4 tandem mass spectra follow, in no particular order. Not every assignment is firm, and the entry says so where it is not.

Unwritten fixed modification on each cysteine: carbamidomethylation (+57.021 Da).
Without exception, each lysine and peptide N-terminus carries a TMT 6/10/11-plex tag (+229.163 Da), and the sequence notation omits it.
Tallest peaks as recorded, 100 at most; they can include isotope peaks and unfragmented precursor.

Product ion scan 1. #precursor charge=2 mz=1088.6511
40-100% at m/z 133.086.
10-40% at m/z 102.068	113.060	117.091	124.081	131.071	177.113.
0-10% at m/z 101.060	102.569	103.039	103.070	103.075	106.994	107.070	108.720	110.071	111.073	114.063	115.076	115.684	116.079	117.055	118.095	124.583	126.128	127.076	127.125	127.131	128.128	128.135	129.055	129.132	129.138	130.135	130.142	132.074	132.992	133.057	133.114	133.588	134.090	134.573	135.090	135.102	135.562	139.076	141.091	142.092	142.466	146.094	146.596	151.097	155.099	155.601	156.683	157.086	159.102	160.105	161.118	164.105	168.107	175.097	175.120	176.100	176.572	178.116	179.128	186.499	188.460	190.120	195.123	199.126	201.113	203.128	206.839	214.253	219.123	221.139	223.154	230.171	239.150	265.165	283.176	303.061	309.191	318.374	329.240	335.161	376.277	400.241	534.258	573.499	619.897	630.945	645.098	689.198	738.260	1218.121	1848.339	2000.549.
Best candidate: unassigned

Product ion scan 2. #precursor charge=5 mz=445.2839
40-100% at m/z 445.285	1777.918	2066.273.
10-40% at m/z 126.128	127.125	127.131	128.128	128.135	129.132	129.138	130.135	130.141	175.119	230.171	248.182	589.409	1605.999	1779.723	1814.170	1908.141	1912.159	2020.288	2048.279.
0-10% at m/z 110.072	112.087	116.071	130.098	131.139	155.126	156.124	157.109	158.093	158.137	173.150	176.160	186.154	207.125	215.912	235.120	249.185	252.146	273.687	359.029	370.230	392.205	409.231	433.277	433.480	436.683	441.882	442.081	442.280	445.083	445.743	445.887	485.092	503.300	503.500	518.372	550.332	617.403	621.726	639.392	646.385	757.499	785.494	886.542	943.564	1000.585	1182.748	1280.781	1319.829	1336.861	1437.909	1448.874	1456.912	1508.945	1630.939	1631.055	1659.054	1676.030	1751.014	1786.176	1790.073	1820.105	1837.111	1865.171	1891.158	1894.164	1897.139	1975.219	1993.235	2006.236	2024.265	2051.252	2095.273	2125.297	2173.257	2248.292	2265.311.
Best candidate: not identified

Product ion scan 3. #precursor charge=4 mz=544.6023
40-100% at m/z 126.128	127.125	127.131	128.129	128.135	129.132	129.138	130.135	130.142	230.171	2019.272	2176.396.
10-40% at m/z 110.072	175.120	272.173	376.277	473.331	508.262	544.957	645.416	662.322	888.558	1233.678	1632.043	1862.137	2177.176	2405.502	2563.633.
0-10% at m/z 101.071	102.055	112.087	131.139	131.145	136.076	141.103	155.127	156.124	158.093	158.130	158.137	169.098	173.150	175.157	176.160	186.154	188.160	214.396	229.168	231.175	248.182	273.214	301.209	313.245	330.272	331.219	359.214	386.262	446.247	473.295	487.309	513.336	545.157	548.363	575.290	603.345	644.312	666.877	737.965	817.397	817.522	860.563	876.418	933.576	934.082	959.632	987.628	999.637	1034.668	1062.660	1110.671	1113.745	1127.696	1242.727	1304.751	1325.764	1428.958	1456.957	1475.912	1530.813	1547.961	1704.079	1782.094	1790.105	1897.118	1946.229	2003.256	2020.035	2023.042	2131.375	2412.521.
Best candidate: TTTTKAPSVKPK
Posterior probability: 75%
Alternative assignments: none in contention
Annotated peaks:
126.128 → reporter ion
127.125 → reporter ion
127.131 → reporter ion
128.129 → reporter ion
128.135 → reporter ion
129.132 → reporter ion
129.138 → reporter ion
130.135 → reporter ion
130.142 → reporter ion
131.139 → reporter ion
131.145 → reporter ion
230.171 → intact tag
231.175 → intact tag M+1
331.219 → b_1
376.277 → y_1
473.331 → y_2
487.309 → b_5-H2O++
548.363 → y_9+++
1034.668 → a_6
1062.660 → b_6
1113.745 → y_6

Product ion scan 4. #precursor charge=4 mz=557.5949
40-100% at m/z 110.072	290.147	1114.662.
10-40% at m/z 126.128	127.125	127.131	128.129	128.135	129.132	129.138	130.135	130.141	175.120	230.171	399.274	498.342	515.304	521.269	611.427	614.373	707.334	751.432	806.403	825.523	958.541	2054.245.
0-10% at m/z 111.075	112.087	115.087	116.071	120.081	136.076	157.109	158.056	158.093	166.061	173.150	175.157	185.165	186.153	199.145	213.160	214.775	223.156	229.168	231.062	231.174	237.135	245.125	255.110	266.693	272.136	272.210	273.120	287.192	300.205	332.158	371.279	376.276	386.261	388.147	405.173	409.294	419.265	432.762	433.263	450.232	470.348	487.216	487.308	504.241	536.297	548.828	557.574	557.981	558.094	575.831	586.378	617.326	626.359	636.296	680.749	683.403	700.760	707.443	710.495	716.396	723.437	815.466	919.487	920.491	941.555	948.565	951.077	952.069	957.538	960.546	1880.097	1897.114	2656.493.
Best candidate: not identified

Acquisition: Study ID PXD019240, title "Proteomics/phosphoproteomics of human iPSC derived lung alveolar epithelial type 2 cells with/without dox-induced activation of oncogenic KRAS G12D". Organism: Homo sapiens. Human iPSC-derived alveolar epithelial type 2 cells (iAEC2s) engineered with a doxycycline-inducible oncogenic KRAS G12D cassette were used to model the earliest events of lung adenocarcinoma initiation. Dox-exposed and vehicle-exposed cells were compared by TMT-labelled deep proteomics and phosphoproteomics; all eight samples were pooled in one TMT set, so every run holds both conditions. The protease used was trypsin. MS/MS acquired on Q Exactive HF-X. The peak lists were processed by MaxQuant, which moves fragments of known charge to their 1+ m/z.